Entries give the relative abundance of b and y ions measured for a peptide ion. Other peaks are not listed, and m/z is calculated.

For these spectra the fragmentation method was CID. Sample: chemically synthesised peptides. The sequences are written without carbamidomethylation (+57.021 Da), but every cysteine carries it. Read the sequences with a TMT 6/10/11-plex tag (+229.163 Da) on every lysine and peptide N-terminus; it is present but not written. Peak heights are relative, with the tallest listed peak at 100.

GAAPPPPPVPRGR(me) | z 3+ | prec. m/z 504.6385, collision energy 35
189.135: 2 [y1]; 250.159: 2 [y4 2+]; 287.192: 2 [b1]; 348.219: 4 [y6 2+]; 358.229: 9 [b2];
396.746: 14 [y7 2+]; 402.257: 3 [y3]; 429.266: 100 [b3]; 445.272: 24 [y8 2+]; 493.798: 17 [y9 2+];
499.310: 14 [y4]; 526.319: 25 [b4]; 577.843: 2 [y11 2+]; 598.378: 2 [y5]; 613.362: 2 [y12 2+];
623.371: 3 [b5]; 633.880: 1 [b11 2+]; 662.390: 3 [b12 2+]; 695.431: 19 [y6]; 720.424: 3 [b6];
792.484: 19 [y7]; 889.537: 5 [y8]

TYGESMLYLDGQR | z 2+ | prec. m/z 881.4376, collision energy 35
303.178: 4 [y2]; 331.218: 7 [b1]; 360.199: 69 [y3]; 376.190: 15 [y6 2+]; 475.226: 4 [y4];
494.281: 5 [b2]; 551.303: 5 [b3]; 588.310: 7 [y5]; 634.801: 2 [y11 2+]; 680.345: 22 [b4];
716.332: 4 [y12 2+]; 751.373: 9 [y6]; 767.377: 13 [b5]; 864.457: 18 [y7]; 898.418: 15 [b6];
995.498: 11 [y8]; 1011.502: 24 [b7]; 1082.530: 15 [y9]; 1174.565: 18 [b8]; 1211.573: 4 [y10];
1268.594: 13 [y11]; 1287.649: 16 [b9]; 1402.676: 100 [b10]; 1431.657: 13 [y12]; 1459.698: 4 [b11];
1587.756: 7 [b12]

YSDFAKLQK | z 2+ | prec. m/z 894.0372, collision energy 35
376.276: 22 [y1]; 393.234: 13 [b1]; 480.266: 9 [b2]; 487.842: 10 [y4 2+]; 504.334: 17 [y2];
523.360: 8 [y5 2+]; 585.832: 6 [b6 2+]; 595.292: 98 [b3]; 596.895: 100 [y6 2+]; 617.418: 27 [y3];
642.374: 9 [b7 2+]; 654.408: 8 [y7 2+]; 697.924: 19 [y8 2+]; 706.403: 22 [b8 2+]; 742.361: 15 [b4];
813.398: 13 [b5]; 974.676: 21 [y4]; 1045.713: 20 [y5]; 1170.656: 29 [b6]; 1192.782: 95 [y6];
1283.740: 18 [b7]; 1307.809: 8 [y7]; 1394.841: 21 [y8]; 1411.799: 20 [b8]